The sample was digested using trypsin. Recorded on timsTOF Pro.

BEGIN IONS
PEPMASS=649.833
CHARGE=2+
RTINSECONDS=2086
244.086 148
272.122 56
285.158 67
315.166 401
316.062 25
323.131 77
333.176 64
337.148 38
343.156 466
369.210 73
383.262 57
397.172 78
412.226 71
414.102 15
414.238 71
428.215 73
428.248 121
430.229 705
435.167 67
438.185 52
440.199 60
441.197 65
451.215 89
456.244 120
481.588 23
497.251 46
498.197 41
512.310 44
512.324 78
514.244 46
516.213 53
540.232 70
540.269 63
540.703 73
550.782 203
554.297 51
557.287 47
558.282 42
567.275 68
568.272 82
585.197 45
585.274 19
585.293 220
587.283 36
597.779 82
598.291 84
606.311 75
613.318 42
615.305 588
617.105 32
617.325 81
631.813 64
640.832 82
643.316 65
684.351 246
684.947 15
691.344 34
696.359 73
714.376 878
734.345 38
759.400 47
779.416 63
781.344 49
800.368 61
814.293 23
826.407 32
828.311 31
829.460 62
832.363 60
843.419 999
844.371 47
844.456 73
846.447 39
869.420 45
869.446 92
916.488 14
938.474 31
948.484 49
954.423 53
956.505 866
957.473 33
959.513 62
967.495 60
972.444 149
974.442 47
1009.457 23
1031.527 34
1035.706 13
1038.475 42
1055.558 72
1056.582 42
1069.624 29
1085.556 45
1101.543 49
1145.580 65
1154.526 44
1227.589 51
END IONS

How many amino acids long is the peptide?
Residues: 13.

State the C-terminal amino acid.
Lysine, symbol K.

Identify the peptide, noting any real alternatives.
1. AGDVLEVGQPEGK (0.99)

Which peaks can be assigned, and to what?
272.122: int. GDV
315.166: y3-18
333.176: y3
343.156: b4
412.226: y4-18
428.248: a5
430.229: y4
456.244: b5
540.269: y5-18
557.287: a6
558.282: y5
567.275: b6-18
585.293: b6
598.291: y6-17
615.305: y6
640.832: prec-18(2+)
684.351: b7
696.359: y7-18
714.376: y7
826.407: y8-17
843.419: y8
869.446: b9
948.484: b10-18
956.505: y9
1055.558: y10

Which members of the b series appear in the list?
b4, b5, b6, b7 and b9.

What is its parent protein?
Ring-1,2-phenylacetyl-CoA epoxidase subunit PaaE (SAMN05444388_101898, A0A1M5HKE0), residues 90 to 102 (other genes whose proteins hold it: 1).

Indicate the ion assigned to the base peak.
m/z 843.419 is y8: the last 8 residues (EVGQPEGK), charge 1+.

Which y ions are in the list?
y3, y4, y5, y6, y7, y8, y9 and y10.